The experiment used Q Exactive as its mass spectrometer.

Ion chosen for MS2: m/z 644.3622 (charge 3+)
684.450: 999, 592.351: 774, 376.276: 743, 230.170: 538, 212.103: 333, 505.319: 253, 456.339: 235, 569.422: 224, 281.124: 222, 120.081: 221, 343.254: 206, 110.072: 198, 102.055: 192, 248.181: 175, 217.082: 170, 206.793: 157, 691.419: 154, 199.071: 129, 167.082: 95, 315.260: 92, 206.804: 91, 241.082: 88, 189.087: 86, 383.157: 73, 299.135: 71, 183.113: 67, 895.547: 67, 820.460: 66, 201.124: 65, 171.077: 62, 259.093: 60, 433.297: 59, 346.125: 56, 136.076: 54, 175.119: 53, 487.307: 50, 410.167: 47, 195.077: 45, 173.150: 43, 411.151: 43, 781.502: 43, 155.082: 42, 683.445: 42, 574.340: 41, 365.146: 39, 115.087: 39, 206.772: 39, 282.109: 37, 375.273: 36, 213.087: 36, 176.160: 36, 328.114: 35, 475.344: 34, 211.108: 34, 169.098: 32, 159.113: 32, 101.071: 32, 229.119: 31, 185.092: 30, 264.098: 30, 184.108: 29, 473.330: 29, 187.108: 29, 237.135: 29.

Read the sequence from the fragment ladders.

The precursor's neutral mass is 1930.065 Da, given m/z 644.3622 and charge 3+.

y series | from C-terminus | start H2O + H+ (19.018):
y1 376.276: +357.258 = K(+229.16)
y2 505.319: +129.043 = E
y3 592.351: +87.032 = S
y4 691.419: +99.068 = V
y5 820.460: +129.041 = E
The gap from the last y ion to the whole peptide (MH+) is 1110.61, which corresponds to an open gap

b ions, from the N-terminus, starting at a proton (1.007):
b1 343.254: +342.247 = L/I with the terminal +229.16
b2 456.339: +113.085 = L/I
b3 569.422: +113.083 = L/I
b4 684.450: +115.028 = D
b5 781.502: +97.052 = P
b6 895.547: +114.045 = N

b 895.547 plus y 820.460 differs from the neutral mass plus two protons by 216.07 = a gap, perhaps D + T, or E + S

Result: (tmt)-LLLDPN(216.07 Da)EVSEK(tmt), incomplete where a mass is shown. I and L are not distinguished.

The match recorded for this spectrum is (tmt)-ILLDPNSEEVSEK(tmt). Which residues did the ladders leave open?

216.07 Da is SE, whose residues add up to 216.075.
The whole peptide comes to 1930.066 Da, against 1930.065 measured.

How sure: secure
Assigned peaks: 102.055 is imm(E), 159.113 is internal VS-CO, 169.098 is internal VS-H2O, 184.108 is internal PN-CO, 185.092 is internal DP-CO, 187.108 is internal VS, 189.087 is internal SE-CO, 199.071 is internal SE-H2O, 201.124 is internal LD-CO, 212.103 is internal PN, 213.087 is internal DP, 217.082 is internal SE, 229.119 is internal LD, 230.170 is tag ion, 241.082 is internal EE-H2O, 259.093 is internal EE, 281.124 is internal PNS-H2O, 299.135 is internal PNS, 315.260 is a_1, 328.114 is internal SEE-H2O, 343.254 is b_1, 346.125 is internal SEE, 376.276 is y_1, 456.339 is b_2, 487.307 is y_2-H2O, 505.319 is y_2, 569.422 is b_3, 574.340 is y_3-H2O, 592.351 is y_3, 684.450 is b_4, 691.419 is y_4, 781.502 is b_5, 820.460 is y_5, 895.547 is b_6